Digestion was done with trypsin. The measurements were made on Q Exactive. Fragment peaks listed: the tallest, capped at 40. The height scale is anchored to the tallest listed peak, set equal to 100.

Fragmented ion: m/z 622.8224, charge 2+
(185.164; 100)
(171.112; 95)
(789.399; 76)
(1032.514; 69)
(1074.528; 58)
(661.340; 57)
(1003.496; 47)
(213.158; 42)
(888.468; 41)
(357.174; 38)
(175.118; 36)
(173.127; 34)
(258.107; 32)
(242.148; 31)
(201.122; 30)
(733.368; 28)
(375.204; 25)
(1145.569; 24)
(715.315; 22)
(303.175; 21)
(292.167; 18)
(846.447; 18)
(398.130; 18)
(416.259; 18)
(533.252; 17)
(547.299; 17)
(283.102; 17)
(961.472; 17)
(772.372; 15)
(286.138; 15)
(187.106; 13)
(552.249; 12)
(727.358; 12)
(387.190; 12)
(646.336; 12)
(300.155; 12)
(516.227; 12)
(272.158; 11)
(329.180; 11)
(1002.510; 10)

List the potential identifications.
VAADVQNMLQR (99%)

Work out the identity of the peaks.
171.112 b2
175.118 y1
242.148 b3
258.107 internal AAD
286.138 internal ADV
303.175 y2
329.180 a4
357.174 b4
416.259 y3
547.299 y4
661.340 y5
772.372 y6-NH3
789.399 y6
888.468 y7
1003.496 y8
1074.528 y9
1145.569 y10

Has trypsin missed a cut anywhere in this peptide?
The peptide contains none.